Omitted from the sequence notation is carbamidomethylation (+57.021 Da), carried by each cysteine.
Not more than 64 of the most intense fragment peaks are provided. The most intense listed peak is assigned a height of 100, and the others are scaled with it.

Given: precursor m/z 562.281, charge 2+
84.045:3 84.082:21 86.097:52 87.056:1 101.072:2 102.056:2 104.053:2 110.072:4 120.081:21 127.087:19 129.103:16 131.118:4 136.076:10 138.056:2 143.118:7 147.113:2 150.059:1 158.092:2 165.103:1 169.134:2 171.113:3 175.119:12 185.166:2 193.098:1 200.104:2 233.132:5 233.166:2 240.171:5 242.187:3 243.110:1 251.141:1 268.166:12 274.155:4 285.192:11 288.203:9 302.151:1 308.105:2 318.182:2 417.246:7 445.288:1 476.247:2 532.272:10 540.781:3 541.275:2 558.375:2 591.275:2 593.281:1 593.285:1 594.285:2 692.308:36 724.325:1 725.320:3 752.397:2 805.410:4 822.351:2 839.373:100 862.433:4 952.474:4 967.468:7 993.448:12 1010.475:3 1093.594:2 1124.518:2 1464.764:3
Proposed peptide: LK[Carbamyl]FCDELR, probability 0.90
Chemical formula: C48H78N14O15S | Theoretical neutral mass: 1122.5492 Da | Intensity explained: 63% | Cleavages seen: 7 of 7 | Protein match: Recombination-associated protein RdgC (rdgC, A0ABD0BTH9) | Position in protein: 258-265 | Organism: Enterobacter cloacae | Neutral mass: 1122.547 Da | Order taken from the database: none
Peak assignments: Imm-E-H2O (84.045), Imm-L/I (86.097), Imm-E (102.056), Imm-F (120.081), y1-NH3 (158.092), y1 (175.119), b2-NH3 (268.166), b2 (285.192), y2 (288.203), int. FC (308.105), y3 (417.246), y4 (532.272), y5 (692.308), y6-NH3 (822.351), y6 (839.373), y7-NH3 (993.448), y7 (1010.475)

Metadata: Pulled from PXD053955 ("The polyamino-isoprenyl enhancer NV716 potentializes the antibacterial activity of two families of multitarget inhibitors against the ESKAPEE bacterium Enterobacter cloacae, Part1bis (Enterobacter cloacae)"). Taxonomy: Enterobacter cloacae. The sample: strain: ATCC 23355; material: cell lysate; extract: streptavidin enrichment of click-labelled proteins. Cleaved with trypsin. The measurements were made on Q Exactive Plus. Fragment m/z values are singly charged equivalents where a charge could be assigned, and as recorded otherwise.